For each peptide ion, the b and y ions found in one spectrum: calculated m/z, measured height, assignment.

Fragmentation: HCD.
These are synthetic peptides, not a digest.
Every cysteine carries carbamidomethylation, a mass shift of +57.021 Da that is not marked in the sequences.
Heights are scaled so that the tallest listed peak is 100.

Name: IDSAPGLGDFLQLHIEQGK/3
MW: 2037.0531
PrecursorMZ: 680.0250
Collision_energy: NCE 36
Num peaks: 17
147.113 48 y1
204.134 33 y2
229.118 100 b2
316.150 41 b3
332.193 13 y3
356.193 9 y6 2+
461.235 43 y4
574.320 35 y5
606.840 10 y10 2+
711.378 55 y6
777.917 14 y14 2+
824.462 42 y7
826.444 59 y15 2+
952.521 24 y8
1065.605 30 y9
1212.674 14 y10
1384.722 28 y12

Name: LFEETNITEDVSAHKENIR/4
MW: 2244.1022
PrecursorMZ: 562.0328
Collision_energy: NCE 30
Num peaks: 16
261.160 13 b2
390.202 5 b3
390.207 5 y10 3+
466.904 6 y12 3+
477.759 7 y8 2+
519.245 9 b4
527.294 16 y9 2+
531.289 9 y4
584.807 42 y10 2+
649.328 54 y11 2+
699.852 100 y12 2+
734.336 15 b6
756.394 15 y13 2+
796.442 7 y6
847.420 7 b7
863.940 5 y15 2+

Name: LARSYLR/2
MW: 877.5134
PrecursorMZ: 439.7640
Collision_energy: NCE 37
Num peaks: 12
175.119 100 y1
185.128 14 b2
288.203 8 y2
296.166 1 b5 2+
341.230 16 b3
347.703 8 y5 2+
383.222 12 y6 2+
428.262 14 b4
451.266 12 y3
538.298 58 y4
591.325 50 b5
704.409 19 b6

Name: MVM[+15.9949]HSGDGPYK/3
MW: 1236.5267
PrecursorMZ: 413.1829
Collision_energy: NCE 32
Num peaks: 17
147.113 51 y1
231.116 10 b2
258.109 2 b4 2+
310.176 15 y2
362.169 2 y7 2+
378.152 4 b3
407.229 14 y3
416.160 2 b8 2+
430.698 65 y8 2+
464.250 81 y4
504.216 45 y9 2+
553.750 23 y10 2+
579.277 15 y5
636.299 44 y6
723.331 100 y7
831.312 15 b8
860.390 58 y8